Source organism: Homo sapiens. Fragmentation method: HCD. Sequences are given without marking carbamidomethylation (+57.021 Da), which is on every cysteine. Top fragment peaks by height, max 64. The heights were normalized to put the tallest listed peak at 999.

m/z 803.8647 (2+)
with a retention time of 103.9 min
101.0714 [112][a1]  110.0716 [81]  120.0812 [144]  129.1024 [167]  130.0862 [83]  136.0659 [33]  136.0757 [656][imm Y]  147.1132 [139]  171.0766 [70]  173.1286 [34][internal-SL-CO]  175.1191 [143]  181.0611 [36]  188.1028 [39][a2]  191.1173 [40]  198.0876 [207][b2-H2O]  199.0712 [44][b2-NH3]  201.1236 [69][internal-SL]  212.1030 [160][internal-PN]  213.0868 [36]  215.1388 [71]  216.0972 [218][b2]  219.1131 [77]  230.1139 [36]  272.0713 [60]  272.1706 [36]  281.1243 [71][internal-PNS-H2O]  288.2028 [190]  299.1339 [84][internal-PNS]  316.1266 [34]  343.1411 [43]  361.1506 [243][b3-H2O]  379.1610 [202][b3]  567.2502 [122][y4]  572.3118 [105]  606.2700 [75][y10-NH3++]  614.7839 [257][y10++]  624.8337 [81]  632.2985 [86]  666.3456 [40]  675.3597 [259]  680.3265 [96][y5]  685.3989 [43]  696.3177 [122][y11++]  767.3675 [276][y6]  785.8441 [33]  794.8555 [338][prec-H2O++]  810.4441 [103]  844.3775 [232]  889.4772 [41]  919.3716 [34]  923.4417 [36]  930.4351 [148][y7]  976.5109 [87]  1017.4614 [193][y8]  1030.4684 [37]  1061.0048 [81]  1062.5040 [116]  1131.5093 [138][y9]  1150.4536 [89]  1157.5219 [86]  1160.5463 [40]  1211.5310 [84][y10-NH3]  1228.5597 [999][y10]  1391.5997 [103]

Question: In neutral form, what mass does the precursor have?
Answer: 1605.715 Da [(m/z − 1.00728) × 2].

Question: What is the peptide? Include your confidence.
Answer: QSYPNSYSLNRYD
ID confidence: 99%

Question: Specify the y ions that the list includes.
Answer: y4, y5, y6, y7, y8, y9, y10 and y11.